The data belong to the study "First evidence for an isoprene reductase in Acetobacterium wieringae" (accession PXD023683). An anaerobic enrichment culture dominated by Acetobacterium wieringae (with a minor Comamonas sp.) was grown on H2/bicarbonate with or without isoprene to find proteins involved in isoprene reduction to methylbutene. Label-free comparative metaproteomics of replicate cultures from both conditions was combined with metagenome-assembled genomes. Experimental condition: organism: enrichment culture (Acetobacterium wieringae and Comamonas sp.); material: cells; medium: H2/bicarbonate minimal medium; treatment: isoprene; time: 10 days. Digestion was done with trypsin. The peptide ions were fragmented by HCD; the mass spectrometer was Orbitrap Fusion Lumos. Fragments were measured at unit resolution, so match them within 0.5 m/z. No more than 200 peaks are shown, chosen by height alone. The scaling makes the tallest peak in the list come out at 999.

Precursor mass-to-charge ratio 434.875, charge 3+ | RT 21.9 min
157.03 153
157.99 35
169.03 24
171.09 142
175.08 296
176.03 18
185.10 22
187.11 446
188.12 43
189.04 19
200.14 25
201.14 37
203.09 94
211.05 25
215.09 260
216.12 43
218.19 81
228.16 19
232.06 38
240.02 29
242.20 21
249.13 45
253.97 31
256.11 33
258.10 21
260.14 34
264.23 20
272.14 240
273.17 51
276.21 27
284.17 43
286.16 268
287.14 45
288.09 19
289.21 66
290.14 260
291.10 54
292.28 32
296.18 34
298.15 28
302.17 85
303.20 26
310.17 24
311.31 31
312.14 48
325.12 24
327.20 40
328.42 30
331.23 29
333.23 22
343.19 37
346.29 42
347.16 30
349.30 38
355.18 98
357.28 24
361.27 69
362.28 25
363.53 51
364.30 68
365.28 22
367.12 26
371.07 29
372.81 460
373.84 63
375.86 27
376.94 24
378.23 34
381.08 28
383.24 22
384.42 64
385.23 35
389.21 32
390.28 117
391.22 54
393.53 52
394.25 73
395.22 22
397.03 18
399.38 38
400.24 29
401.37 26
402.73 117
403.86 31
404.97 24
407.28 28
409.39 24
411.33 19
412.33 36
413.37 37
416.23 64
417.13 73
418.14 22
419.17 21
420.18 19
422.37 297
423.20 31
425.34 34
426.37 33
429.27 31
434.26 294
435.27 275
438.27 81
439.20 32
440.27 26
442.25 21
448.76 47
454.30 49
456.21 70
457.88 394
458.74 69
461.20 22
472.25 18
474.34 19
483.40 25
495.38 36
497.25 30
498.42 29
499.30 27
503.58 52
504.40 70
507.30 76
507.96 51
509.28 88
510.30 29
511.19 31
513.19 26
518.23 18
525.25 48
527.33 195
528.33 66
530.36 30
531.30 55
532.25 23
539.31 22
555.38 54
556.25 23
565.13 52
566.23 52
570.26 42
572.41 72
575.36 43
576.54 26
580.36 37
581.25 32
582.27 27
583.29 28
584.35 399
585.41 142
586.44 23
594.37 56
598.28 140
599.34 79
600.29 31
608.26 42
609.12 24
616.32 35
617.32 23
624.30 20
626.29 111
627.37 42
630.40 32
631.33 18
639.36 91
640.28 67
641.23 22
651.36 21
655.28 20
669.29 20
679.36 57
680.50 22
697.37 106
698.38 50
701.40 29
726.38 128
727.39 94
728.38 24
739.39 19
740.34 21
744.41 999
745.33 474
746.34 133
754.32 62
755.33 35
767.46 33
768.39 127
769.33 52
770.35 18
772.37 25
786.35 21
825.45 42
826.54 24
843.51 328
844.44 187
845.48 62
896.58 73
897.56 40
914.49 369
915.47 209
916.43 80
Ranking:
- SSDVAVC[Carbamidomethyl]GHTAAK | 0.99
PTMs: carbamidomethylation on C7; Calculated mass: 1301.6034 Da; Share of listed intensity explained: 41%; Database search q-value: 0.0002
Assignments:
| m/z | ion |
|---|---|
| 157.03 | b2-H2O+ |
| 175.08 | b2+ |
| 218.19 | y2+ |
| 272.14 | b3-H2O+ or y3-NH3+ |
| 289.21 | y3+ |
| 290.14 | b3+ |
| 372.81 | y7++ |
| 389.21 | b4+ |
| 390.28 | y4+ |
| 422.37 | y8++ |
| 457.88 | y9++ |
| 509.28 | y5-H2O+ |
| 527.33 | y5+ |
| 528.33 | y5+ 13C |
| 584.35 | y6+ |
| 585.41 | y6+ 13C |
| 726.38 | y7-H2O+ |
| 744.41 | y7+ |
| 745.33 | y7+ 13C |
| 843.51 | y8+ |
| 844.44 | y8+ 13C |
| 914.49 | y9+ |
| 915.47 | y9+ 13C |